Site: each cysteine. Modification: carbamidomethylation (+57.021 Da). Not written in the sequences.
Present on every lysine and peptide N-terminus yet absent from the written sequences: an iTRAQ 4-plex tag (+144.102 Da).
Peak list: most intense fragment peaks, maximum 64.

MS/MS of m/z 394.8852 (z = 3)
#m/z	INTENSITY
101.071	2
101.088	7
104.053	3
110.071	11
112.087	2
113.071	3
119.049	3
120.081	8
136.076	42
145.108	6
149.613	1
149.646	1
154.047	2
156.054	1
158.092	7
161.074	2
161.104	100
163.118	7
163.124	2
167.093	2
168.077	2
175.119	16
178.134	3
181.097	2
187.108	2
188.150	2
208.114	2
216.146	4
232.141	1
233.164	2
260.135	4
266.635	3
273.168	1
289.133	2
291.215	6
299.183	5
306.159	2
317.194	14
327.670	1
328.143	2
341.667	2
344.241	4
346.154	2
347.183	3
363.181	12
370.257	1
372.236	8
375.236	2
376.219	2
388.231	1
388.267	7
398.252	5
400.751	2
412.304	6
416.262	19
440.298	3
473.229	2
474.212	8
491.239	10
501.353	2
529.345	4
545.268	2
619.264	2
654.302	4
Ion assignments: 175.119 is y1 +R, 306.159 is y2 +M, 363.181 is y3 +G, 491.239 is y4 +Q, 654.302 is y5 +Y, 216.146 is b1 +A, 317.194 is b2 +T, 416.262 is b3 +V, 529.345 is b4 +L, 158.092 is y1-17, 289.133 is y2-17, 346.154 is y3-17, 473.229 is y4-18, 474.212 is y4-17, 299.183 is b2-18, 398.252 is b3-18, 188.150 is a1, 388.267 is a3, 501.353 is a4, 101.071 is Imm-Q, 104.053 is Imm-M, 112.087 is Imm-R-17, 136.076 is Imm-Y, 145.108 is tag ion
Possible peptides:
1) ATVLYQGMR	confident
Modifications: only the fixed ones
Elemental formula: C49[13C]3H87N14[15N]O14S
Precursor mass error: -0.9 ppm
Explained intensity: 46%
Bond coverage: 8 of 8
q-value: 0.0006

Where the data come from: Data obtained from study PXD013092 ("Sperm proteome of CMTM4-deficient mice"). Derived from Mus musculus. Conditions of this sample: material: sperm; itraq mix: Cmtm4 knockout and wild type. Proteolysis was carried out with trypsin. Source instrument: Q Exactive.